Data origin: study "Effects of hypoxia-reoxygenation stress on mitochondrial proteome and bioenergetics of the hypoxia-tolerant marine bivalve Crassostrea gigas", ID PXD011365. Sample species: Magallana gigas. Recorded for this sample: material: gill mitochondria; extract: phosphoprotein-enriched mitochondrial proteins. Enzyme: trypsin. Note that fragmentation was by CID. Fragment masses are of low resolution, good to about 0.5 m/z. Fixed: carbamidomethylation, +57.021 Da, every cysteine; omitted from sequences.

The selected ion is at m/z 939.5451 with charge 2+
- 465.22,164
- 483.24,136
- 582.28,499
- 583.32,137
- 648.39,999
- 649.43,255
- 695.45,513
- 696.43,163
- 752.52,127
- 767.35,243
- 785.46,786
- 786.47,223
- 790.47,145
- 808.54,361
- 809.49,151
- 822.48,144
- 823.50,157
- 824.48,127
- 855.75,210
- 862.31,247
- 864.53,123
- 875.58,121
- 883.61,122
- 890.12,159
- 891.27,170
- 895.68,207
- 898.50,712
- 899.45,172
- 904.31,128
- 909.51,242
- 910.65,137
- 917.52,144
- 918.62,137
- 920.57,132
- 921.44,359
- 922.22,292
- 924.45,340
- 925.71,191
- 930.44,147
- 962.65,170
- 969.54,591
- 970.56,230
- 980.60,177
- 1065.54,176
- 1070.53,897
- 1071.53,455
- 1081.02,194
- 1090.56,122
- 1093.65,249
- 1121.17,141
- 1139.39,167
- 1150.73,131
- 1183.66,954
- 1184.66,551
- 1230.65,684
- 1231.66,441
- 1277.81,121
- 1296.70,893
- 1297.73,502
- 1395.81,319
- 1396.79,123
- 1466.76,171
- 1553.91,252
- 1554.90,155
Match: PAGVSAVIITALHPLGYAK [secure, 99%]
Modified residues: none; Calculated monoisotopic mass: 1877.0775 Da; Precursor mass error: -1.0 ppm; Bond coverage: 12 of 18; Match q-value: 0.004; Precursor neutral mass: 1877.076 Da; Peptide ends: one end was not made by the enzyme; Order not fixed by the main ion series: G3-V4, P14-K19
Assignments: 465.22 is b6-H2O | 483.24 is b6 | 582.28 is b7 | 583.32 is b7 isotope | 648.39 is y6 | 649.43 is y6 isotope | 695.45 is b8 | 696.43 is b8 isotope | 767.35 is y7-H2O | 785.46 is y7 | 786.47 is y7 isotope | 790.47 is b9-H2O | 808.54 is b9 | 809.49 is b9 isotope | 855.75 is y17(2+) | 891.27 is y18(2+) | 898.50 is y8 | 899.45 is y8 isotope | 909.51 is b10 | 910.65 is b10 isotope | 930.44 is precursor-H2O(2+) | 962.65 is b11-H2O | 969.54 is y9 | 970.56 is y9 isotope | 980.60 is b11 | 1070.53 is y10 | 1071.53 is y10 isotope | 1093.65 is b12 | 1183.66 is y11 | 1184.66 is y11 isotope | 1230.65 is b13 | 1231.66 is b13 isotope | 1296.70 is y12 | 1297.73 is y12 isotope | 1395.81 is y13 | 1396.79 is y13 isotope | 1466.76 is y14 | 1553.91 is y15 | 1554.90 is y15 isotope